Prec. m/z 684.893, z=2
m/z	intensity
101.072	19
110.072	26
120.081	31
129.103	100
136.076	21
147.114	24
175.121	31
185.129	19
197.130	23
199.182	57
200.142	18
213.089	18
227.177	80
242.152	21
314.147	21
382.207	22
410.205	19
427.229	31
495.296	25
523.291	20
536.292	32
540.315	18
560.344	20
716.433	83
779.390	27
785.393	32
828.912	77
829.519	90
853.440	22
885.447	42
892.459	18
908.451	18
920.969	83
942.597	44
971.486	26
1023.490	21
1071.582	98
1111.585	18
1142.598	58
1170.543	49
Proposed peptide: ILAPDELRELLS
ID confidence: tentative, 60%
Assignments:
- 1071.582: y9
- 536.292: y9(2+)
- 1142.598: y10
- 227.177: b2
- 199.182: a2
Probable co-eluting peptide: LGANAILGVSLAAAK, 2+, precursor 684.92. Ions: y1 147.114, b3 242.152, b5 427.229, b6 540.315, y6 560.344, y8 716.433, y9 829.519, y10 942.597

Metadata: Sample: Acididesulfobacillus acetoxydans. Sample details: strain: DSM 29876; material: cells; medium: anoxic basal medium with glycerol and yeast extract; time: mid-exponential phase; treatment: nitrate as electron acceptor (20 mM nitrate). Proteins were digested with trypsin. Recorded with HCD fragmentation (instrument: Orbitrap Exploris 480).